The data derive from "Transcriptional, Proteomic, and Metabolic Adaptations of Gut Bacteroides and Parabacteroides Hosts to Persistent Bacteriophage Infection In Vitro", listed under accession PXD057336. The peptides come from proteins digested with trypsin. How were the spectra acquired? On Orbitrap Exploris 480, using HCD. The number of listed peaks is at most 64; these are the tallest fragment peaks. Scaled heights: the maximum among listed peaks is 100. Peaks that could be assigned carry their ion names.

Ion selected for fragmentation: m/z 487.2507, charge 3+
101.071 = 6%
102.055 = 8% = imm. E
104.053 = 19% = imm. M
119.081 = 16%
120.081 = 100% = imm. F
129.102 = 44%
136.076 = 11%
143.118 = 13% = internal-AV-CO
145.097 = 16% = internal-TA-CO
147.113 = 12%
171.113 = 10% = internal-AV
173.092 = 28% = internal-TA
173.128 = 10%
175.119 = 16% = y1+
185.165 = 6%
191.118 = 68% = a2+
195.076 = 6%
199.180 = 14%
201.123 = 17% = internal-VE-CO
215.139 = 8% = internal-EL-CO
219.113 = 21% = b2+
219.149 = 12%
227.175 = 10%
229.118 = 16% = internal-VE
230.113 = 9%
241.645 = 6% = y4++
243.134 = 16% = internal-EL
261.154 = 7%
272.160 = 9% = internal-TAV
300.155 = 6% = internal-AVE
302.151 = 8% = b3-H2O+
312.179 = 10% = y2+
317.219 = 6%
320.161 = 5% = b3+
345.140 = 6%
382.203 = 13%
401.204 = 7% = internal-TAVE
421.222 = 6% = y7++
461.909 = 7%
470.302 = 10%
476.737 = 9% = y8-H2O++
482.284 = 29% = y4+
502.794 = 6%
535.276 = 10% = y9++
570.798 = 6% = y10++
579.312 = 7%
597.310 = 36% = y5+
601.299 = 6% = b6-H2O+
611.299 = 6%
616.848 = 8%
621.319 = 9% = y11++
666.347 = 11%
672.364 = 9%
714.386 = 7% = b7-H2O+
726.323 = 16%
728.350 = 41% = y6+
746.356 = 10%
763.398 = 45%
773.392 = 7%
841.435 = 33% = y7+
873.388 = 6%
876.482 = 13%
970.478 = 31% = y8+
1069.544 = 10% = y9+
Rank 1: AFTAVELMDGLHR [high]
Error: +0.9 ppm; Share of listed intensity explained: 65%; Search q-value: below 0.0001; Neutral mass: 1458.730 Da; Order not fixed by the main ion series: A1-F2, G10-L11
Probable second peptide in the scan: TQDIKLPSFDGLK [z=3] - 147.11 = y1+ | 230.11 = b2+ | 317.22 = y3+ | 345.14 = b3+ | 579.31 = y5+ | 666.35 = y6+ | 763.40 = y7+ | 876.48 = y8+